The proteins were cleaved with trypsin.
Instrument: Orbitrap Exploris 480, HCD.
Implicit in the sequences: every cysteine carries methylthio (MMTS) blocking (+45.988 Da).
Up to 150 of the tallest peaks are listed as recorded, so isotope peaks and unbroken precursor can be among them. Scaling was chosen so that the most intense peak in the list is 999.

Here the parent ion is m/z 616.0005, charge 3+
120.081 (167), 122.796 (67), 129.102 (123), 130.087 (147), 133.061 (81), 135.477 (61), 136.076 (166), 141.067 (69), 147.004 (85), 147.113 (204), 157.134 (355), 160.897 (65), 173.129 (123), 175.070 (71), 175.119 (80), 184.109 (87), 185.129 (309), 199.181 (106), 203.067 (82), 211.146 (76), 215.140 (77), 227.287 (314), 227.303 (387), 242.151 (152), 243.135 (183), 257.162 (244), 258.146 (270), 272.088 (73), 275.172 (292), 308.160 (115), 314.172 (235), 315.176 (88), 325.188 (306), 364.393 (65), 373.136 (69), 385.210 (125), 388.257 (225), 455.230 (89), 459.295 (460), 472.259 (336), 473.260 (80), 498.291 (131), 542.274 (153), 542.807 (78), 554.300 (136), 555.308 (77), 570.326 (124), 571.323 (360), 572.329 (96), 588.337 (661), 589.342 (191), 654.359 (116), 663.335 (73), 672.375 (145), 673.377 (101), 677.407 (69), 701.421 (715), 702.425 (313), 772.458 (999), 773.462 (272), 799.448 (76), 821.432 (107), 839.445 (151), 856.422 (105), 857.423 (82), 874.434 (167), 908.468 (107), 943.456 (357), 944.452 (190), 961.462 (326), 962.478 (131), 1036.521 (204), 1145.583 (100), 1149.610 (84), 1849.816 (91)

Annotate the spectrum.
[(120.081, "immonium F"), (129.102, "y1-H2O+"), (130.087, "y1-NH3+"), (147.113, "y1+"), (157.134, "internal LA-CO"), (175.070, "internal SD-CO"), (184.109, "a2+"), (185.129, "internal LA"), (203.067, "internal SD"), (211.146, "internal PI"), (215.140, "internal LE-CO"), (242.151, "internal LQ"), (243.135, "internal LE"), (257.162, "y2-H2O+"), (258.146, "y2-NH3+"), (275.172, "y2+"), (308.160, "b3-NH3+"), (314.172, "internal ALE"), (315.176, "internal ALE iso1"), (325.188, "b3+"), (385.210, "internal ALEA"), (388.257, "y3+"), (455.230, "b4-NH3+"), (459.295, "y4+"), (472.259, "b4+"), (473.260, "b4+ iso1"), (554.300, "b5-NH3+"), (555.308, "b5-NH3+ iso1"), (570.326, "y5-H2O+"), (571.323, "b5+"), (572.329, "b5+ iso1"), (588.337, "y5+"), (589.342, "y5+ iso1"), (654.359, "b6-H2O+"), (672.375, "b6+"), (673.377, "b6+ iso1"), (701.421, "y6+"), (702.425, "y6+ iso1"), (772.458, "y7+"), (773.462, "y7+ iso1"), (856.422, "b8-H2O+"), (857.423, "b8-H2O+ iso1"), (874.434, "b8+"), (943.456, "b9-H2O+"), (944.452, "b9-H2O+ iso1"), (961.462, "b9+"), (1145.583, "b11+")]

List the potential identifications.
1. NPIFVTSDSLALEALQK: probable
2. NPIFVTSDSLAIEALQK: unlikely
The sequence fits with Ile and with Leu.